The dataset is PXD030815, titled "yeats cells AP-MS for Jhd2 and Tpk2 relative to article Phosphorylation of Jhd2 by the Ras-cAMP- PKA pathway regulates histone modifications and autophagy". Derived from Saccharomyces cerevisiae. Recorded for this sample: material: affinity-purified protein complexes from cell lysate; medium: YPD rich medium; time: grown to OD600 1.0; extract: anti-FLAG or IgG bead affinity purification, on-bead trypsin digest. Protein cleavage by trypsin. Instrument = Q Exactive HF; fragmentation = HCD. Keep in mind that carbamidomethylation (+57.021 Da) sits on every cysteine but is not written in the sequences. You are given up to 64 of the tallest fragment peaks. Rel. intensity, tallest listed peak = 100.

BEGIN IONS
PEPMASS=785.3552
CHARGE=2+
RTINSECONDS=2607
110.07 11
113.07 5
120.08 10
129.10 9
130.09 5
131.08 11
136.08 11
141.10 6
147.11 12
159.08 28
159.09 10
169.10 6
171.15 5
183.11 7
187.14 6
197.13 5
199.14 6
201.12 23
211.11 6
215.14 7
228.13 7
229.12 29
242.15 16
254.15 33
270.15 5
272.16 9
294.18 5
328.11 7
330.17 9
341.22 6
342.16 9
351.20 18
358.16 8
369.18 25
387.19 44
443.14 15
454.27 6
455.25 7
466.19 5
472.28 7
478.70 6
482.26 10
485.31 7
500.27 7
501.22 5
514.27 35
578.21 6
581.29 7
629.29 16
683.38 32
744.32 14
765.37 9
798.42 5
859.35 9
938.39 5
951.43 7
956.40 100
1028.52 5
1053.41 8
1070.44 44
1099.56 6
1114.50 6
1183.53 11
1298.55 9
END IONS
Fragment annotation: y1 +K at 147.11, y2 +F at 294.18, y3 +G at 351.20, y4 +Y at 514.27, y5 +D at 629.29, y6 +D at 744.32, y7 +D at 859.35, y8 +P at 956.40, y8^2 at 478.70, y9 +N at 1070.44, y10 +I at 1183.53, y11 +D at 1298.55, b2 +GT at 159.08, b3 +L at 272.16, b4 +D at 387.19, b5 +I at 500.27, y1-H2O at 129.10, y1-NH3 at 130.09, y8-H2O at 938.39, y9-NH3 at 1053.41, b3-H2O at 254.15, b4-H2O at 369.18, b5-H2O at 482.26, a2 at 131.08, a5 at 472.28, int TL-CO at 187.14, int TL-H2O at 197.13, int LD-CO at 201.12, int TL at 215.14, int IN at 228.13, int LD at 229.12, int PDD at 328.11, int TLD at 330.17, int PDDD at 443.14, immonium F at 120.08, immonium Y at 136.08
Plausible peptides:
1. GTLDINPDDDYGFK [confident]
PTMs: none
Elemental formula: C69H100N16O26
Calculated mass: 1568.6995 Da
Explained intensity: 74%
Protein: Fatty acid synthase subunit beta (FAS1, P07149)
Species: Saccharomyces cerevisiae
Measured neutral mass: 1568.696 Da
Residues whose order the peaks leave open: G1-T2